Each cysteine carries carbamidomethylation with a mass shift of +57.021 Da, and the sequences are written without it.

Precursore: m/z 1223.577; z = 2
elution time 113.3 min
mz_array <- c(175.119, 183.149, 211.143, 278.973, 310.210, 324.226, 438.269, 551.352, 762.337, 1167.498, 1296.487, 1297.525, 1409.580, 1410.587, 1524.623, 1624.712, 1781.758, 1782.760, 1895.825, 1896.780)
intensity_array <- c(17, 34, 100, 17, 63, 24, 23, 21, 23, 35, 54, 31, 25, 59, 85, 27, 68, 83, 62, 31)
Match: IPLVQNGTVDIECGSTTNNEER (fairly confident, 90%)
Mods: only the fixed ones | Intensity explained: 77% | Species: Pseudomonas aeruginosa | Residues whose order the peaks leave open: I1-P2, V4-Q5, G7-V9, E12-T16, T17-E21
Peaks accounted for:
y1: 175.119
y6: 762.337
y11: 1296.487
y12: 1409.580
y13: 1524.623
y16: 1781.758
y17: 1895.825
b2: 211.143
b3: 324.226
b5: 551.352
a2: 183.149
internal-PLV: 310.210
internal-PLVQ: 438.269
y16 isotope: 1782.760

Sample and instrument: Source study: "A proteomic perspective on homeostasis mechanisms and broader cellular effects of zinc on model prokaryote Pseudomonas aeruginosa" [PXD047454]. Sample from Pseudomonas aeruginosa PAO1. Cell pellets lysed in HEPES/SDS, benzonase, DTT/iodoacetamide, magnetic bead (SP3-like) clean-up, trypsin digestion; C18 nanoLC 240-min gradient on Q Exactive, DDA top10 and DIA 24 m/z windows. Conditions of this sample: material: cells; medium: M9 minimal medium; time: 16 h (mid-log phase). Enzymatic digestion was performed using trypsin. The spectra were recorded on Q Exactive.